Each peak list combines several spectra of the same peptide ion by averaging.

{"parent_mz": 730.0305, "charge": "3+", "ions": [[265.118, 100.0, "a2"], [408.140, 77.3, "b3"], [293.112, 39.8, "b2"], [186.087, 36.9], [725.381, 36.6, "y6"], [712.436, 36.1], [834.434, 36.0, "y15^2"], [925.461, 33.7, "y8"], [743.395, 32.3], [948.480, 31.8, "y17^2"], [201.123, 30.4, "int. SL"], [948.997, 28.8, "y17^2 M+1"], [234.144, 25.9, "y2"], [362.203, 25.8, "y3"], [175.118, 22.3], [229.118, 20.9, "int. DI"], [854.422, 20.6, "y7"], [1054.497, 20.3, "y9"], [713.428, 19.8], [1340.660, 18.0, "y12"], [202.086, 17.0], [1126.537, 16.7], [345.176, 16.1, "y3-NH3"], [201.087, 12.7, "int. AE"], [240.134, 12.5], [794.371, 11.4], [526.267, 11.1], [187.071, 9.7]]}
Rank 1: YEDIAQKSKAEAESLYQSK - 0.99
Mods: none; Chemical formula: C95H150N24O35; Share of listed intensity explained: 72%; Cleavages seen: 10 of 18; Protein: Keratin, type II cytoskeletal 1 (KRT1, P04264); Organism: Homo sapiens; Order not fixed by the main ion series: Y1-E2, A5-K7, S8-A10, S14-Y16, S18-K19

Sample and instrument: The analysed material came from Homo sapiens. Fragmented by HCD.